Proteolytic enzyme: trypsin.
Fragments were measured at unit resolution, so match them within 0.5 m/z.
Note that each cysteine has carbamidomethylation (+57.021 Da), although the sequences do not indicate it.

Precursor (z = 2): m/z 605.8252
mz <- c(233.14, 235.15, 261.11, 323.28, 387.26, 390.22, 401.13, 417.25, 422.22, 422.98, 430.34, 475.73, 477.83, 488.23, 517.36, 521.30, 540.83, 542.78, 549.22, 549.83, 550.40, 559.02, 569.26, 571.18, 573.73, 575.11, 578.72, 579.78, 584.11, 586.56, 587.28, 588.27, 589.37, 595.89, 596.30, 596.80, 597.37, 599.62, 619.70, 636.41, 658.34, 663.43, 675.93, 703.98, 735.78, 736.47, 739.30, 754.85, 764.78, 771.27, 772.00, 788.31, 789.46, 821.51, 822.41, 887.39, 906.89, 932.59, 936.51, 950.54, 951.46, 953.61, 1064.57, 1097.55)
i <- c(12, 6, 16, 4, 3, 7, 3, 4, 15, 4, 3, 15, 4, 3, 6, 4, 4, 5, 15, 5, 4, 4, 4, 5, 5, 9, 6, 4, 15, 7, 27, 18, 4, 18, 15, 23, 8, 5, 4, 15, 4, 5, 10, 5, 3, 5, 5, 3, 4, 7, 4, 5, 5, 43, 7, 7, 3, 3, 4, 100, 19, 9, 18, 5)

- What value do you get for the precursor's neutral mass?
  The m/z less the proton mass (1.00728), all multiplied by 2, is 1209.636 Da.

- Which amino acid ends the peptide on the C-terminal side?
  K, lysine.

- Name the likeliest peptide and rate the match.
  IFEGQTLFQK (prob. 0.99)

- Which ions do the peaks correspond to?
  422.22 is y3; 636.41 is y5; 821.51 is y7; 950.54 is y8; 475.73 is y8++; 1097.55 is y9; 549.22 is y9++; 261.11 is b2; 390.22 is b3; 789.46 is b7; 936.51 is b8; 1064.57 is b9; 517.36 is y4-H2O; 932.59 is y8-H2O; 658.34 is b6-H2O; 233.14 is a2; 596.80 is parent-H2O++; 822.41 is y7 M+1; 951.46 is y8 M+1

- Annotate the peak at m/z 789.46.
  Identity of m/z 789.46: b7 - the first 7 residues (IFEGQTL), charge 1+.

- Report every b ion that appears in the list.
  b2, b3, b7, b8 and b9.

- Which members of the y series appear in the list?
  y3, y5, y7, y8 and y9.